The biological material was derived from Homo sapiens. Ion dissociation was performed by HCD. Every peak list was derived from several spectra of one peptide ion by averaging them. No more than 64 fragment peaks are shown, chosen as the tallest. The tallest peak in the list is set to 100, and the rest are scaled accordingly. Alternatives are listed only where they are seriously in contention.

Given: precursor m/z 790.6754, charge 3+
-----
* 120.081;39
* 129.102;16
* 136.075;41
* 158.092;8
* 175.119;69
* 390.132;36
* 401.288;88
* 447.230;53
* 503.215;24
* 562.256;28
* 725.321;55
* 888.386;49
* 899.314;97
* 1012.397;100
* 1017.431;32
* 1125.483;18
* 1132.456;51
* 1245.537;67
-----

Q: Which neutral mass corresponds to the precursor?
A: A neutral mass of 2369.004 Da follows from (m/z − 1.00728) × 3.

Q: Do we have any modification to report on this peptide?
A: No modifications to list.

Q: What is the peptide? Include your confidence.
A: DSGHDTDGNLIIDEYYDNTGR
P(correct): 99%
Not ruled out: none in contention

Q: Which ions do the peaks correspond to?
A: 1012.397 = b10, 899.314 = b9, 175.119 = y1, 1245.537 = y10, 725.321 = y6, 447.230 = y4, 1132.456 = y9, 888.386 = y7, 136.075 = imm. Y, 1017.431 = y8, 562.256 = y5, 1125.483 = b11, 158.092 = y1-NH3

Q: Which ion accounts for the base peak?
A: Assignment for m/z 1012.397: b10, i.e. the first 10 residues (DSGHDTDGNL), charge 1+.

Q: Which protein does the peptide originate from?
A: Protein-glutamine gamma-glutamyltransferase 5 (TGM5, O43548), residues 303 to 323.

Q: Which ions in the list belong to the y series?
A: y1, y4, y5, y6, y7, y8, y9 and y10.

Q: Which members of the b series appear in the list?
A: b9, b10 and b11.